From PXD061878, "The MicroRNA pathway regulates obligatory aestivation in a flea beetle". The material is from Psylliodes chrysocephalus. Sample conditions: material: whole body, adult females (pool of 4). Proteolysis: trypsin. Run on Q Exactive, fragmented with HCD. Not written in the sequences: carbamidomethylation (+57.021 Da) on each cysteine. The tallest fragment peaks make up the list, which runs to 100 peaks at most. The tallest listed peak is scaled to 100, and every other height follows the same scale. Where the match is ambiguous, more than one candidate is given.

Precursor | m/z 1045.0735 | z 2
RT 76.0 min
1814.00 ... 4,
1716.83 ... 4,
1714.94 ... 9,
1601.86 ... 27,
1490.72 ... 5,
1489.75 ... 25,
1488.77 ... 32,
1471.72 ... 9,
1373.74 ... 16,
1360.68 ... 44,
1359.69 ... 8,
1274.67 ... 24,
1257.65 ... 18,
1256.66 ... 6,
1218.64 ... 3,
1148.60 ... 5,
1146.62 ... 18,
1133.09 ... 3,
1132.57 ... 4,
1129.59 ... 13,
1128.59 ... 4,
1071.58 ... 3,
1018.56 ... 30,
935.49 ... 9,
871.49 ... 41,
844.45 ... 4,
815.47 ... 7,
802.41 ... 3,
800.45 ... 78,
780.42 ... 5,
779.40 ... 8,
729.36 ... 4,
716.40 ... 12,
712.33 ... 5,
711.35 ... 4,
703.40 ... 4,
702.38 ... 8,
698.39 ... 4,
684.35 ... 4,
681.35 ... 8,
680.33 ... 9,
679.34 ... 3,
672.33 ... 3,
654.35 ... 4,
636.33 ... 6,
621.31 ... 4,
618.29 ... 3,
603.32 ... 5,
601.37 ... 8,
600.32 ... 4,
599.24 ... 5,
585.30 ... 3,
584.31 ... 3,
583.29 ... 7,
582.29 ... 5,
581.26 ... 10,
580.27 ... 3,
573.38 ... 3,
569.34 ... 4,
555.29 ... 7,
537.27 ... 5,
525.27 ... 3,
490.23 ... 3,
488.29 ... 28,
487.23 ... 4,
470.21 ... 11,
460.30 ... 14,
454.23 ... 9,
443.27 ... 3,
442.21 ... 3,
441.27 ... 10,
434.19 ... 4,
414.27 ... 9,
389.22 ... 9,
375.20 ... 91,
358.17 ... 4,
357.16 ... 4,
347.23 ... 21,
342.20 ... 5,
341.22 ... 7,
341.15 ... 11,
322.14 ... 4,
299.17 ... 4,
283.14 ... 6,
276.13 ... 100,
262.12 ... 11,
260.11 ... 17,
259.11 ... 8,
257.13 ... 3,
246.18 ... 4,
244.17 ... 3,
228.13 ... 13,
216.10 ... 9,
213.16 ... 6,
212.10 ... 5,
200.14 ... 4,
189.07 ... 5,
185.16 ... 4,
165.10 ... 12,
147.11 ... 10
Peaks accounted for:
- 147.11: y1
- 185.16: int(VI-CO)
- 200.14: int(QV-CO)
- 212.10: int(PN)
- 213.16: int(VI)
- 228.13: int(QV)
- 246.18: y2
- 257.13: int(QQ)
- 259.11: b2-NH3
- 276.13: b2
- 283.14: int(APN)
- 341.15: int(PNE)
- 341.22: int(QVI)
- 342.20: int(ILD)
- 347.23: y3
- 358.17: b3-NH3
- 375.20: b3
- 441.27: int(VILD)
- 454.23: int(PNEI)
- 488.29: b4
- 573.38: a5
- 601.37: b5
- 654.35: int(PNEITV)
- 698.39: b6-H2O
- 703.40: y6
- 716.40: b6
- 800.45: y7
- 815.47: b7
- 871.49: y8
- 1018.56: y9
- 1071.58: b9
- 1129.59: y10-NH3
- 1146.62: y10
- 1256.66: y11-H2O
- 1257.65: y11-NH3
- 1274.67: y11
- 1373.74: y12
- 1488.77: y13
- 1601.86: y14
- 1714.94: y15
- 1814.00: y16
Proposed sequence: FQVILDVQQFAPNEITVK
Confidence in the match: 99%
Modifications: none | Chemical formula: C97H153N23O28 | Theoretical neutral mass: 2088.1255 Da | Intensity explained: 64% | Bonds covered: 14 of 17 | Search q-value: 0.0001 | Order taken from the database: F1-Q2, N13-I15